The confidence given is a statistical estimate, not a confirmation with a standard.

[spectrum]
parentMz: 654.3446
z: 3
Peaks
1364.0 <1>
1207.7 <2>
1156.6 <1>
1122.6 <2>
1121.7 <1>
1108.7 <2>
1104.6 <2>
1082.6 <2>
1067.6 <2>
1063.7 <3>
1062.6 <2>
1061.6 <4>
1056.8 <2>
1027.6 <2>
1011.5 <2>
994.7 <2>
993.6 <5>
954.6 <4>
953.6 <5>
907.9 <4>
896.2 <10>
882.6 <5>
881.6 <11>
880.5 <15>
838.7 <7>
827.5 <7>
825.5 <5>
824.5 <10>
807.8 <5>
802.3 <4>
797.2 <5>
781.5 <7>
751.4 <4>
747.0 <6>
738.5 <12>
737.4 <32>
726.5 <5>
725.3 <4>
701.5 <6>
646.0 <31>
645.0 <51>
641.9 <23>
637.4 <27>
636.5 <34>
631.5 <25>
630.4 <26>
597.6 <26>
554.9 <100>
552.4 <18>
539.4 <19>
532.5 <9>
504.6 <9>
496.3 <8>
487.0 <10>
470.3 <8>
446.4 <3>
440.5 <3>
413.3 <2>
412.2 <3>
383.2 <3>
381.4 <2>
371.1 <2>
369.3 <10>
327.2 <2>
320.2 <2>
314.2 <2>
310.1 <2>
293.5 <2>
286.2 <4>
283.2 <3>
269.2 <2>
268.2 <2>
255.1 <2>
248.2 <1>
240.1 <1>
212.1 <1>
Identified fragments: b(2)-H2O = 268.2, b(2) = 286.2, y(3) = 369.3, b(3) = 383.2, y(4) = 470.3, b(9) 2+ = 504.6, y(10)-H2O 2+ = 532.5, y(7) = 737.4, y(7) iso1 = 738.5, y(8) = 824.5, y(8) iso1 = 825.5, y(16) 2+ = 838.7, b(8) = 880.5, y(9) = 953.6, y(9) iso1 = 954.6, y(10)-H2O = 1063.7
Interpretation: ERPQSPGKQESPGITPPR
ID confidence: 99%
Modified residues: none
Error: -0.3 ppm
Protein: Proliferation marker protein Ki-67 (Mki67, E9PVX6)
Species: Mus musculus
Precursor neutral mass: 1960.012 Da
Residues the ladder does not order: E1-R2, Q4-K8, P12-I14, P16-R18

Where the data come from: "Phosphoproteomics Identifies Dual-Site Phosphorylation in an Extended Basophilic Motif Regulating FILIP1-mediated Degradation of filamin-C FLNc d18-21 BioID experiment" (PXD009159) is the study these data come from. Origin (species): Mus musculus. Sample conditions: strain: C2; material: myotubes; treatment: electrical pulse stimulation 4 h; time: differentiation day 4; extract: streptavidin pull-down of biotinylated proteins; mixed conditions: BirA* control, BirA*-FLNc d18-21 with biotin, BirA*-FLNc d18-21 without biotin. Proteins were proteolysed with trypsin. Acquisition instrument: LTQ Orbitrap Elite. The fragment scans are low resolution (about ±0.5 m/z).